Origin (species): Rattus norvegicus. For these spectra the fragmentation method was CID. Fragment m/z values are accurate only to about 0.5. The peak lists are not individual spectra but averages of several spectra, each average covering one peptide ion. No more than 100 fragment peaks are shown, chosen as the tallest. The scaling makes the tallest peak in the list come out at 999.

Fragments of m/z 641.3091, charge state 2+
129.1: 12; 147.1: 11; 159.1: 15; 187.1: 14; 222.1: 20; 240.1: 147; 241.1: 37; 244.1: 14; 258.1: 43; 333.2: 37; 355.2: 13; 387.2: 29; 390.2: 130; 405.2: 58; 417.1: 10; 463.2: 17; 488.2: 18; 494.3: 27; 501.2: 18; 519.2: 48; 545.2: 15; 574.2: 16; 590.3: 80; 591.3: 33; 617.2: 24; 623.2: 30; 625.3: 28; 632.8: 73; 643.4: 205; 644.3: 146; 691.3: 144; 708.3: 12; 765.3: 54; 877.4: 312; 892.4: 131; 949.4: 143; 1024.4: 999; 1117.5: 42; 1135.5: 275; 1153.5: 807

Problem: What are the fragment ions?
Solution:
- y1-H2O, 129.1
- y1, 147.1
- W immonium, 159.1
- b2-H2O, 240.1
- b2, 258.1
- y2, 333.2
- b3-H2O, 387.2
- y3, 390.2
- b3, 405.2
- y4-H2O, 501.2
- y4, 519.2
- b5-NH3, 574.2
- y5, 590.3
- b5, 591.3
- y6, 691.3
- y8, 877.4
- b8, 892.4
- b9, 949.4
- y9, 1024.4
- b10-H2O, 1117.5
- b10, 1135.5
- y10, 1153.5

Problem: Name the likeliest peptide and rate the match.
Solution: KEFGETAEGWK - near certain

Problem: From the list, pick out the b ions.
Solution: b2, b3, b5, b8, b9 and b10.

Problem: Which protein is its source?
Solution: Nucleobindin-1 (Nucb1, Q63083), residues 323 to 333.